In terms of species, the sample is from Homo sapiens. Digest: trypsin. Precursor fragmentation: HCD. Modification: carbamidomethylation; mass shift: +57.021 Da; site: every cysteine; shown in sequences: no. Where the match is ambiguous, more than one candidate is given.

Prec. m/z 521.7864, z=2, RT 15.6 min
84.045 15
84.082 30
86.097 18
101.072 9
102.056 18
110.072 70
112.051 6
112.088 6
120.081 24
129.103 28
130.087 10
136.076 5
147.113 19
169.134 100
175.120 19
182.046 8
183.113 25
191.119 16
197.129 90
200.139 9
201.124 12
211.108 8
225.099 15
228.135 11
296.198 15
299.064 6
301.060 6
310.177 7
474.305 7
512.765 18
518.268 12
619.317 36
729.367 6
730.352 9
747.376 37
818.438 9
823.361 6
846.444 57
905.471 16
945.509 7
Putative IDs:
1. PVVQTTGNAR | 99%
Modified residues: none
Molecular formula: C43H75N15O15
Precursor mass error: +1.5 ppm
Explained intensity: 53%
Protein: Neutral cholesterol ester hydrolase 1 (NCEH1, Q6PIU2)
Organism: Homo sapiens
Stretches of unproven order: T6-A9
What each peak is:
| m/z | ion |
|---|---|
| 175.120 | y1 |
| 518.268 | y5 |
| 619.317 | y6 |
| 747.376 | y7 |
| 846.444 | y8 |
| 945.509 | y9 |
| 197.129 | b2 |
| 296.198 | b3 |
| 729.367 | y7-H2O |
| 730.352 | y7-NH3 |
| 169.134 | a2 |
| 200.139 | int VQ-CO |
| 228.135 | int VQ |
| 84.045 | imm. Q-NH3 |
| 101.072 | imm. Q |
| 112.088 | imm. R-NH3 |